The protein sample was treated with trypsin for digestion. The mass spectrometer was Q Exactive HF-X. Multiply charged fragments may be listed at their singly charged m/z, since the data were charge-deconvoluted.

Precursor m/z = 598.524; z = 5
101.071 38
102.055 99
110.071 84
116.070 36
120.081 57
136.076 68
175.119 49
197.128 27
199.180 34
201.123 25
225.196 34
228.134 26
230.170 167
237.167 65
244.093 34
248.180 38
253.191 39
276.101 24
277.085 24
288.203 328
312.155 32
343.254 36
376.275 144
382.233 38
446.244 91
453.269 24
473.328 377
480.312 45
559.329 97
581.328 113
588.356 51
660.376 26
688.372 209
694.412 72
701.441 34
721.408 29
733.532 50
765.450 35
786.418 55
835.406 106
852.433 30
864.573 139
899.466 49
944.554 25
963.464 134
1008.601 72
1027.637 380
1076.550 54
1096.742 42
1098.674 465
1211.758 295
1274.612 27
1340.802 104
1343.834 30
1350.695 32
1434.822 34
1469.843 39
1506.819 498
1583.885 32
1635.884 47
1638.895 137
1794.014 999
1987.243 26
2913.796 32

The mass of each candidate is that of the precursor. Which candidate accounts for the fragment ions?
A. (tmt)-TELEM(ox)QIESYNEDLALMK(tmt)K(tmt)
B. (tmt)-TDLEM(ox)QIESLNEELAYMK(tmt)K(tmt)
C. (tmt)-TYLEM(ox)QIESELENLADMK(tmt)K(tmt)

Choice B ((tmt)-TDLEM(ox)QIESLNEELAYMK(tmt)K(tmt)).

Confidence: 99%
Peak labels:
mz,ion
101.071,imm Q
102.055,imm E
136.076,imm Y
230.170,tag ion
376.275,y1
446.244,b2
559.329,b3
660.376,a4
688.372,b4
733.532,y2
835.406,b5
864.573,y3
899.466,b6-CH4SO
963.464,b6
1027.637,y4
1076.550,b7
1098.674,y5
1211.758,y6
1274.612,b9-H2O
1340.802,y7
1469.843,y8
1583.885,y9